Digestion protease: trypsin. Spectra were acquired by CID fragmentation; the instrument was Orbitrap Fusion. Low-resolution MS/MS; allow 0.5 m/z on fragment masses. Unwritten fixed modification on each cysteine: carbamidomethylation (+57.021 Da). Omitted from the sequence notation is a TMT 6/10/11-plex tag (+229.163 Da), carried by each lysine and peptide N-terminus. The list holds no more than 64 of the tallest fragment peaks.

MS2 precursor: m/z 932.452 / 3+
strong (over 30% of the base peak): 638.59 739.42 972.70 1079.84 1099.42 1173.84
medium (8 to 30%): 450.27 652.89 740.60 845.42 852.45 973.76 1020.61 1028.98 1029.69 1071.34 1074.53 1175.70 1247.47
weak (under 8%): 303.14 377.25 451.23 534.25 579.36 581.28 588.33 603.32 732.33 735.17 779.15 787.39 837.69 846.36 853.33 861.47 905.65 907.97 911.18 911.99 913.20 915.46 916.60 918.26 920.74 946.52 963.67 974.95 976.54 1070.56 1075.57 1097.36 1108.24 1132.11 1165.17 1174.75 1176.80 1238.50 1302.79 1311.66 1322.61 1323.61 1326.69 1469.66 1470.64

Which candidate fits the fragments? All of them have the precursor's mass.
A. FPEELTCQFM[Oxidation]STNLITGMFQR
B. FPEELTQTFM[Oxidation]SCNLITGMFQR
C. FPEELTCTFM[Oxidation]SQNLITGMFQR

Candidate B: FPEELTQTFM[Oxidation]SCNLITGMFQR. The b and y ion matches total 13 for A, 19 for B and 13 for C.

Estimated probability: 99%
Peak assignments: {"y2 +QR": 303.14, "y3 +F": 450.27, "y4 +M": 581.28, "y5 +G": 638.59, "y6 +T": 739.42, "y7 +I": 852.45, "y11": 1326.69, "y14^2 +TFM[Oxidation]": 861.47, "b1 +F": 377.25, "b3 +PE": 603.32, "b4 +E": 732.33, "b5 +L": 845.42, "b6 +T": 946.52, "b7 +Q": 1074.53, "b8 +T": 1175.70, "b9 +F": 1322.61, "b10 +M[Oxidation]": 1469.66, "b11^2 +S": 779.15, "b14^2 +CNL": 972.70, "b15^2 +I": 1028.98, "b16^2 +T": 1079.84, "b17^2 +G": 1108.24, "b18^2 +M": 1173.84, "b19^2 +F": 1247.47, "b16-H2O^2": 1070.56, "b17-H2O^2": 1099.42, "y3 13C": 451.23, "y6 13C": 740.60, "b5 13C": 846.36, "y7 13C": 853.33, "b7 13C": 1075.57, "b8 13C": 1176.80, "b9 13C": 1323.61, "b10 13C": 1470.64}